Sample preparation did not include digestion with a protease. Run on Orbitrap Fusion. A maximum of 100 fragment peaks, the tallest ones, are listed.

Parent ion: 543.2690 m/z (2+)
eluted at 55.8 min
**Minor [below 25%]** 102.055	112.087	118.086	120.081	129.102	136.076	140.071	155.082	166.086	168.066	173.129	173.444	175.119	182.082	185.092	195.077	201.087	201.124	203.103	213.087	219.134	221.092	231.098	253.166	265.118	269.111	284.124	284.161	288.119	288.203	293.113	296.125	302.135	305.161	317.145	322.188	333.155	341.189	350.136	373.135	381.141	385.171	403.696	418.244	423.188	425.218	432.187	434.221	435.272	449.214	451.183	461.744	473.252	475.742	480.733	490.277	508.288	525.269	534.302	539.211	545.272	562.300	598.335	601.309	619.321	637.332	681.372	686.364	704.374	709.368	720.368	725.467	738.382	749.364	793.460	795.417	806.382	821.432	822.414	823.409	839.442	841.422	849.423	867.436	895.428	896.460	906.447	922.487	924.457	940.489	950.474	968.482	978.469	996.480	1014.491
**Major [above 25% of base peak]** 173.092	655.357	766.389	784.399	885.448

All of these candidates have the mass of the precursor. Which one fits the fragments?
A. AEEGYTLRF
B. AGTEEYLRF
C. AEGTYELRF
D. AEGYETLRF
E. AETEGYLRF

Selected: E, AETEGYLRF. b and y ions matched in the spectrum: 6 for A, 5 for B, 6 for C, 6 for D and 10 for E.

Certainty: 99%
Ion assignments: 102.06 -> E immonium | 112.09 -> R-NH3 immonium | 120.08 -> F immonium | 136.08 -> Y immonium | 166.09 -> y1 | 173.09 -> a2 | 201.09 -> b2 | 203.10 -> internal ET-CO | 213.09 -> internal ET-H2O | 221.09 -> internal GY | 231.10 -> internal ET | 284.12 -> b3-H2O | 288.12 -> internal TEG | 302.14 -> b3 | 305.16 -> y2-NH3 | 322.19 -> y2 | 350.14 -> internal EGY | 418.24 -> y3-NH3 | 434.22 -> y7-H2O++ | 435.27 -> y3 | 451.18 -> internal TEGY | 490.28 -> internal GYLR | 598.34 -> y4 | 655.36 -> y5 | 766.39 -> y6-H2O | 784.40 -> y6 | 867.44 -> y7-H2O | 885.45 -> y7 | 996.48 -> y8-H2O | 1014.49 -> y8
Further peaks fit a co-eluting peptide: YERLFGTTV, charge 2, m/z 543.29; its peaks: 118.09 -> y1 | 219.13 -> y2 | 293.11 -> b2 | 449.21 -> b3 | 562.30 -> b4 | 709.37 -> b5 | 793.46 -> y7 | 968.48 -> b8